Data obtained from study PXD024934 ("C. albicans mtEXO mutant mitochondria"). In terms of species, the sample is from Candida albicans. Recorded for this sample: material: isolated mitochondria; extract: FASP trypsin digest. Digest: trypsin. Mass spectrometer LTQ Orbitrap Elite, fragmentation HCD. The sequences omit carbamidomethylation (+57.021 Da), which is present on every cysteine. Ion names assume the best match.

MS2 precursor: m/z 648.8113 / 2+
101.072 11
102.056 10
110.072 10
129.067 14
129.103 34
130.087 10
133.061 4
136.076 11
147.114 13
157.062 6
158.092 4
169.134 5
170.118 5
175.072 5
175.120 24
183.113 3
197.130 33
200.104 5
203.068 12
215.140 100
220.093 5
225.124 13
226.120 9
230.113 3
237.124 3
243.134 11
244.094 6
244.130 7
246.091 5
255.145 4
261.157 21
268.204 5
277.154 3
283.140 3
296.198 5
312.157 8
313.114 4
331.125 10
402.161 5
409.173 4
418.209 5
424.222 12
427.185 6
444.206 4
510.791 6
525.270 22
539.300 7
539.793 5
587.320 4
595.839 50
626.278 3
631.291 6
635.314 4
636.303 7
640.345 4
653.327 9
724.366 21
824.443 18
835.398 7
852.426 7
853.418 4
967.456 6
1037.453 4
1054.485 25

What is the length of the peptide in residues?
The peptide has 11 residues.

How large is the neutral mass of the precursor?
1295.608 Da; that is (m/z − 1.00728) times 2.

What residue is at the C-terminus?
Lysine (K)

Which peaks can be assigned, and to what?
101.072 -> imm(Q), 102.056 -> a1, 129.103 -> y1-H2O, 130.087 -> y1-NH3, 136.076 -> imm(Y), 147.114 -> y1, 175.072 -> SD-CO internal, 200.104 -> QA internal, 203.068 -> SD internal, 215.140 -> a2, 225.124 -> b2-H2O, 230.113 -> QT internal, 243.134 -> b2, 244.094 -> DQ internal, 244.130 -> y2-NH3, 261.157 -> y2, 312.157 -> b3-H2O, 313.114 -> SDQ-H2O internal, 331.125 -> SDQ internal, 402.161 -> SDQA internal, 424.222 -> y3, 427.185 -> b4-H2O, 525.270 -> y4, 626.278 -> b6-H2O, 635.314 -> y5-H2O, 636.303 -> y5-NH3, 653.327 -> y5, 724.366 -> y6, 835.398 -> y7-NH3, 852.426 -> y7, 967.456 -> y8, 1037.453 -> y9-NH3, 1054.485 -> y9

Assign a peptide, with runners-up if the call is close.
EISDQAQTYNK
Assignment confidence: firm, 99%

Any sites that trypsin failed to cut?
No site was missed.

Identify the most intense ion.
The ion a2 gives the peak at m/z 215.140; it corresponds to the first 2 residues (EI), charge 1+, minus CO.

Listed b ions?
b2.